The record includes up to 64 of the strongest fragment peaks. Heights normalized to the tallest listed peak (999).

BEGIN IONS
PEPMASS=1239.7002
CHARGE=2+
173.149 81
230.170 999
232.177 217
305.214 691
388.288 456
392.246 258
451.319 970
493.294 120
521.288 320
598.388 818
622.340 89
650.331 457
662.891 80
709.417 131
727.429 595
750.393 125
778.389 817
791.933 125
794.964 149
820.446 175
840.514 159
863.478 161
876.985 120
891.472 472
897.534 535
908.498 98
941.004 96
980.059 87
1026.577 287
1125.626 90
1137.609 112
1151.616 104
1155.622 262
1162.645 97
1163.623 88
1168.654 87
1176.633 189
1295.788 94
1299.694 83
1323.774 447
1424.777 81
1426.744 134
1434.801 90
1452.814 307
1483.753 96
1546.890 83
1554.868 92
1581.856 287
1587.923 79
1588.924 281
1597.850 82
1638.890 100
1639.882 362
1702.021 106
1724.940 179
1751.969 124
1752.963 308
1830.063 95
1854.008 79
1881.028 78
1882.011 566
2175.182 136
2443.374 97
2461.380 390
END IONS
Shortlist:
- (tmtpro)-SEEQLK(tmtpro)EEGIEFK(tmtpro)	0.99
PTMs: a TMTpro tag on the N-terminus, a TMTpro tag on K6 and a TMTpro tag on K13 | Chemical formula: C92[13C]21H183N19[15N]6O35 | Precursor error: +0.9 ppm | Intensity explained: 58% | Bonds covered: 12 of 12 | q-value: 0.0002 | From protein: Dihydrolipoyl dehydrogenase, mitochondrial (Dld, O08749) | Organism: Mus musculus | Neutral mass: 2477.386 Da | Residues the ladder does not order: none
Assignments:
m/z 451.32: y1 +K(tmtpro)
m/z 598.39: y2 +F
m/z 727.43: y3 +E
m/z 840.51: y4 +I
m/z 897.53: y5 +G
m/z 1026.58: y6 +E
m/z 1155.62: y7 +E
m/z 1587.92: y8 +K(tmtpro)
m/z 392.25: b1 +(tmtpro)-S
m/z 521.29: b2 +E
m/z 650.33: b3 +E
m/z 778.39: b4 +Q
m/z 891.47: b5 +L
m/z 1323.77: b6 +K(tmtpro)
m/z 1452.81: b7 +E
m/z 1581.86: b8 +E
m/z 1638.89: b9 +G
m/z 1751.97: b10 +I
m/z 941.00: b11^2 +E
m/z 709.42: y3-18
m/z 1137.61: y7-18
m/z 1434.80: b7-18
m/z 493.29: a2
m/z 622.34: a3
m/z 750.39: a4
m/z 863.48: a5
m/z 1295.79: a6
m/z 305.21: intact tag

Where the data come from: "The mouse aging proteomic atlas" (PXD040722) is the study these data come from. The biological material was derived from Mus musculus. The sample: strain: C57BL/6J; genotype: wild type; mixed in run: ages 6, 15, 24 and 30 months. The protease here was trypsin. Which instrument? Orbitrap Fusion Lumos.